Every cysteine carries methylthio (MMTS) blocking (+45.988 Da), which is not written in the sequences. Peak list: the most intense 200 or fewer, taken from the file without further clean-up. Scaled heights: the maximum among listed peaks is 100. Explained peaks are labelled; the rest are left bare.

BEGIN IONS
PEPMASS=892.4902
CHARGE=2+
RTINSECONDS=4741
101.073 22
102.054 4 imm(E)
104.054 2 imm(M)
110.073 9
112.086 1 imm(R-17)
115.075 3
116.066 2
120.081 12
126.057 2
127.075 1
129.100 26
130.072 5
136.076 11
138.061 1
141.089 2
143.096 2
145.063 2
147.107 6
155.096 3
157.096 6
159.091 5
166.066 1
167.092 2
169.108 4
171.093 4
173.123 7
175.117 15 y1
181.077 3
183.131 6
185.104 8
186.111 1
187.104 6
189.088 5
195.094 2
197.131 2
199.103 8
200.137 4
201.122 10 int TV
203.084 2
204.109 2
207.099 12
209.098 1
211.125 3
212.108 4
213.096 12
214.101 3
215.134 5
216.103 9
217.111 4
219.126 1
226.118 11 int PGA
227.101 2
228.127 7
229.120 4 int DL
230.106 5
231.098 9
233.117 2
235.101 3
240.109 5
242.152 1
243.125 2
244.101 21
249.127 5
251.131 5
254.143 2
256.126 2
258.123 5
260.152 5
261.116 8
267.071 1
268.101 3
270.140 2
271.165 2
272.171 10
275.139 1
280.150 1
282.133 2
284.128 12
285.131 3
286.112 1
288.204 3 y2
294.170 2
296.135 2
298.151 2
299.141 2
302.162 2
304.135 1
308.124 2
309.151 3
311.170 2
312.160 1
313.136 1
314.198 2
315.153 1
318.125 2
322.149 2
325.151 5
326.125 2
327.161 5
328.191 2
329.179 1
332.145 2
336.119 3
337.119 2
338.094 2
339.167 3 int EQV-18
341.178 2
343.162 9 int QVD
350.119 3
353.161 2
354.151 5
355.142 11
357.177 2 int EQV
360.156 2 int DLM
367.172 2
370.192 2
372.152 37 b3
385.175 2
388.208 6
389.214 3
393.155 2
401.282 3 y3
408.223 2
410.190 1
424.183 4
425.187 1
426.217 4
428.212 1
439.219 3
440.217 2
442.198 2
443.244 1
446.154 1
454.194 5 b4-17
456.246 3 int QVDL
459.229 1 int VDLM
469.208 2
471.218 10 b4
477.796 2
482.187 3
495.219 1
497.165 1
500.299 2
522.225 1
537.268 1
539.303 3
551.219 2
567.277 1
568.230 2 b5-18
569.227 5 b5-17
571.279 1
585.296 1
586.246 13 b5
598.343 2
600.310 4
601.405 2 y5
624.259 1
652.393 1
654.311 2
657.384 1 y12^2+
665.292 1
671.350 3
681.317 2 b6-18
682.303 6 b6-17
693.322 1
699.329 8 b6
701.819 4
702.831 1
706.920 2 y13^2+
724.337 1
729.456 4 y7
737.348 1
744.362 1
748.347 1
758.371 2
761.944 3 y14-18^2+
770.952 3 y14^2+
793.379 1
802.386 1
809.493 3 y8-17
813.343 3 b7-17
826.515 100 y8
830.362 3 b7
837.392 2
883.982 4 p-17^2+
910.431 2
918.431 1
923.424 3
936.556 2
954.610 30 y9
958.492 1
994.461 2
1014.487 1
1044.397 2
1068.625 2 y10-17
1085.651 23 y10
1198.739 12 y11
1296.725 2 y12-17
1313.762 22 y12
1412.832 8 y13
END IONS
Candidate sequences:
* NEQVDLMKPGATVILR (confidence 0.99)
PTMs: none
Molecular formula: C77H134N22O24S
Calculated mass: 1782.9662 Da
Matched intensity: 41%

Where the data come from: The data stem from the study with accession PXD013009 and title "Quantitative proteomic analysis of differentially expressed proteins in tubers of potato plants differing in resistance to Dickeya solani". This one is from Solanum tuberosum. Digest: trypsin. Spectra were acquired on Q Exactive.